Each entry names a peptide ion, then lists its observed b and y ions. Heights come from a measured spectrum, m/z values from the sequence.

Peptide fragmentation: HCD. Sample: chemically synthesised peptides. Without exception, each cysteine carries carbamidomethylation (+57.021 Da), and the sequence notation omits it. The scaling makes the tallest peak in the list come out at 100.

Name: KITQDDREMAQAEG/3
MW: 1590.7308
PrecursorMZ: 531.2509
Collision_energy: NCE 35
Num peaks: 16
205.082 8 y2
242.186 7 b2
276.119 5 y3
343.234 3 b3
493.749 18 b8^2+
559.269 37 b9^2+
594.788 79 b10^2+
658.817 100 b11^2+
694.335 41 b12^2+
701.346 3 b6
732.325 1 y13^2+
758.857 4 b13^2+
857.448 1 b7
986.490 2 b8
1117.531 2 b9
1188.568 9 b10

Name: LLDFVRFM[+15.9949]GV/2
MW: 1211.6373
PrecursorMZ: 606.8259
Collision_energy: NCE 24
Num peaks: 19
175.108 4 y2
227.175 35 b2
322.143 3 y3
342.202 17 b3
469.212 5 y4
489.271 5 b4
493.742 3 y8^2+
519.776 8 b8^2+
548.286 4 b9^2+
550.284 6 y9^2+
588.339 3 b5
625.313 19 y5
724.381 18 y6
744.440 6 b6
871.449 20 y7
891.509 3 b7
986.476 100 y8
1038.544 5 b8
1099.560 10 y9

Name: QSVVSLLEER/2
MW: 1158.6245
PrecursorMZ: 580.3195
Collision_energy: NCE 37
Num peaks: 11
175.119 26 y1
216.098 15 b2
304.162 38 y2
315.166 12 b3
433.204 13 y3
546.288 27 y4
659.372 24 y5
746.404 100 y6
845.473 56 y7
944.541 29 y8
1031.573 12 y9

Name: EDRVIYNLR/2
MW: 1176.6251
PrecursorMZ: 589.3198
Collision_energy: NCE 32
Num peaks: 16
175.119 32 y1
245.077 2 b2
288.203 7 y2
401.178 12 b3
402.246 8 y3
445.722 2 b7^2+
467.285 100 y7^2+
500.246 4 b4
524.799 77 y8^2+
565.309 32 y4
613.330 11 b5
678.393 32 y5
776.394 9 b6
777.462 25 y6
890.437 19 b7
1003.521 9 b8

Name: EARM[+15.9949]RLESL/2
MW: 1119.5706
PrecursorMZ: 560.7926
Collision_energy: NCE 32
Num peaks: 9
132.102 27 y1
219.134 73 y2
330.666 13 b5^2+
357.188 13 b3
451.729 27 b7^2+
495.245 27 b8^2+
496.271 100 y8^2+
617.362 13 y5
764.397 7 y6

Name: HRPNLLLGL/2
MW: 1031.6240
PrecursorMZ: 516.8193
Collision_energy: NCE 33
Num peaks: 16
132.102 17 y1
189.123 30 y2
253.135 3 b4^2+
294.167 15 b2
302.207 11 y3
309.677 59 b5^2+
366.219 65 b6^2+
422.761 18 b7^2+
451.272 11 b8^2+
505.263 8 b4
618.347 72 b5
731.431 100 b6
739.471 2 y7
844.515 30 b7
895.572 4 y8
901.537 17 b8

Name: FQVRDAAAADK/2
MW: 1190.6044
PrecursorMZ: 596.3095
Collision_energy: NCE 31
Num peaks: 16
147.113 100 y1
262.140 62 y2
276.134 9 b2
333.177 24 y3
359.188 8 b6^2+
404.214 18 y4
430.225 11 b8^2+
458.746 10 y9^2+
522.775 12 y10^2+
546.288 15 y6
646.331 20 b5
788.405 27 b7
859.442 41 b8
916.485 14 y9
930.479 61 b9
1045.506 79 b10

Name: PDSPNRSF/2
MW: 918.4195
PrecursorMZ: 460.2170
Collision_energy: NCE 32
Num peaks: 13
166.086 4 y1
213.087 46 b2
253.118 1 y2
300.119 15 b3
310.661 6 y5^2+
354.177 1 y6^2+
377.678 2 b7^2+
409.219 3 y3
523.262 10 y4
620.315 53 y5
667.316 2 b6
707.347 100 y6
822.374 79 y7

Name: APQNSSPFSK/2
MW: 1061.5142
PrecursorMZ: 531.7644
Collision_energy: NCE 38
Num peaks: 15
147.113 21 y1
169.097 26 b2
234.145 56 y2
297.156 5 b3
381.213 12 y3
411.199 4 b4
447.719 3 y8^2+
478.266 100 y4
496.246 61 y9^2+
565.298 23 y5
585.263 5 b6
652.330 30 y6
766.373 67 y7
894.432 29 y8
991.484 4 y9

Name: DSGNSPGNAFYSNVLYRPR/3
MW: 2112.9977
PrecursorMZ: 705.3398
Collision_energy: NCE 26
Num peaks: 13
203.066 8 b2
374.131 6 b4
461.163 12 b5
584.317 3 y9^2+
657.851 8 y10^2+
693.370 8 y11^2+
750.391 5 y12^2+
778.902 8 y13^2+
827.428 100 y14^2+
870.944 34 y15^2+
927.966 6 y16^2+
956.477 16 y17^2+
1167.627 3 y9

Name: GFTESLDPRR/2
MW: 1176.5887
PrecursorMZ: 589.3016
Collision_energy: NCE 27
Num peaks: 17
175.119 14 y1
205.097 3 b2
306.145 5 b3
372.212 8 y6^2+
428.273 100 y3
435.187 4 b4
487.257 9 y8^2+
522.219 3 b5
543.300 3 y4
560.791 3 y9^2+
635.304 4 b6
656.384 1 y5
743.416 4 y6
750.330 20 b7
872.458 3 y7
973.506 3 y8
1003.484 6 b9

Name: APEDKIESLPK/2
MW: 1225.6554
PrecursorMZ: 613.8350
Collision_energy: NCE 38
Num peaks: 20
147.113 19 y1
169.097 14 b2
244.166 100 y2
298.140 5 b3
357.250 4 y3
413.167 8 b4
444.282 7 y4
465.269 2 y8^2+
529.790 3 y9^2+
541.262 6 b5
573.324 9 y5
578.316 21 y10^2+
654.346 5 b6
686.408 12 y6
783.388 3 b7
814.503 6 y7
870.420 5 b8
929.530 11 y8
983.504 4 b9
1058.573 9 y9

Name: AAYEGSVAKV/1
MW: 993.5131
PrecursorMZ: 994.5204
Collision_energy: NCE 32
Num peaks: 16
143.081 3 b2
246.181 81 y2
306.145 56 b3
317.218 84 y3
416.287 58 y4
435.187 60 b4
492.209 42 b5
503.319 42 y5
560.340 100 y6
579.241 100 b6
678.309 58 b7
689.383 47 y7
749.346 37 b8
852.446 48 y8
877.441 13 b9
923.483 11 y9